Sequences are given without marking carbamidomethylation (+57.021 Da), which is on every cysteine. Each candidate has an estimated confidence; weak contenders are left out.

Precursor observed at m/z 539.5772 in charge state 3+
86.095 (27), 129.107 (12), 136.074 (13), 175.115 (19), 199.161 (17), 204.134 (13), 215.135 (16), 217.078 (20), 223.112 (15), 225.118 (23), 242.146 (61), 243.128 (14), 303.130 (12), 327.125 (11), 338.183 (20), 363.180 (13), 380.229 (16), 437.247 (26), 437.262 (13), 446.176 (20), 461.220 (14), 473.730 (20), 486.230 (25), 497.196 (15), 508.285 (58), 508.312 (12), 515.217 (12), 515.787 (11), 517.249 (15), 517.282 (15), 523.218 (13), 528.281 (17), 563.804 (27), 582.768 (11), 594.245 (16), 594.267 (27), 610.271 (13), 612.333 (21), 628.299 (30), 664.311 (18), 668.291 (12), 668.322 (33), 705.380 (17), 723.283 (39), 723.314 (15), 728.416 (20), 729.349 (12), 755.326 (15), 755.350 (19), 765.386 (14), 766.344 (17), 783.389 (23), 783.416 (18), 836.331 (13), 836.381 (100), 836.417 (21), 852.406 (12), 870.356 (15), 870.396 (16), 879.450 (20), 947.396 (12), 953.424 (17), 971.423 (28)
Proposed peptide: DTQTSITDSCAVYR
Conf.: 99%
Not ruled out: nothing close
Chemical formula: C65H105N19O27S
Error: -3.1 ppm
Matched intensity: 25%
Bond coverage: 7 of 13
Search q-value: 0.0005
Neutral mass: 1615.710 Da
Order taken from the database: D1-T2, Q3-I6, T7-D8, Y13-R14
Peak assignments: 338.183 y2, 437.247 y3, 508.285 y4, 668.322 y5, 755.350 y6, 971.423 y8, 217.078 b2, 953.424 y8-H2O, 327.125 b3-H2O, 515.217 b5-H2O, 628.299 b6-H2O, 729.349 b7-H2O, 86.095 imm. L/I, 136.074 imm. Y

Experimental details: The biological source of the sample is Homo sapiens. Recorded for this sample: strain: 414C2 induced pluripotent stem cell line; material: cells. Protein digestion was performed with trypsin. Tandem mass spectra were obtained on TripleTOF 5600.